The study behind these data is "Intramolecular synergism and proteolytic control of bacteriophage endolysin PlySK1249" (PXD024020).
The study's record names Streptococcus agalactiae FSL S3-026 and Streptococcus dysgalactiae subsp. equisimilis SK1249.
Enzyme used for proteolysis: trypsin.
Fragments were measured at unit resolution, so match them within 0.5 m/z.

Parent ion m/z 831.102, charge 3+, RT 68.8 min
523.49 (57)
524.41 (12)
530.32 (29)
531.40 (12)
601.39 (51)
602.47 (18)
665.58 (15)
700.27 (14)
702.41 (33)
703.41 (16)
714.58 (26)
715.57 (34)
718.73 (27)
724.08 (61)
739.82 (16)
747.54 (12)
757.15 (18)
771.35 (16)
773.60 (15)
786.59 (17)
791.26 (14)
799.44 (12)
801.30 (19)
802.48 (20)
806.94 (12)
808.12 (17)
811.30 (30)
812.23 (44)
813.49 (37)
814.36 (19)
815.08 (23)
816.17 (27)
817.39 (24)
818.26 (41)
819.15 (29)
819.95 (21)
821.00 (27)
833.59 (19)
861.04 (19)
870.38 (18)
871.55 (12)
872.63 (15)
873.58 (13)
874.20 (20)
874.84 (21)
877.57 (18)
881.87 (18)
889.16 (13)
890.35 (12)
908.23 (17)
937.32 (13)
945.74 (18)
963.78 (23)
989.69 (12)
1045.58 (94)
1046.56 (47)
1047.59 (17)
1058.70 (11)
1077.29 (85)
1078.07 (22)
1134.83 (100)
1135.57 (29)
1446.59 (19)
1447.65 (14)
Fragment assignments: 530.32 y6; 601.39 y7; 714.58 y8; 877.57 y9; 1045.58 y11; 523.49 y11++; 702.41 y14++; 811.30 y16++; 861.04 y17++; 989.69 y20++; 812.23 y24+++; 771.35 b8; 870.38 b9; 1446.59 b14; 724.08 b14++; 808.12 b16++; 531.40 y6 isotope; 871.55 b9 isotope; 1046.56 y11 isotope; 1447.65 b14 isotope
Best hit: GKDNVASVVFADNEPAYLAGIAAAK - probable, 90%
Mods: none
Molecular formula: C111H175N29O36
Theoretical neutral mass: 2490.2755 Da
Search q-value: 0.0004
Order not fixed by the main ion series: K2-V5, A6-V8, F10-A11, D12-E14, P15-A16, G20-K25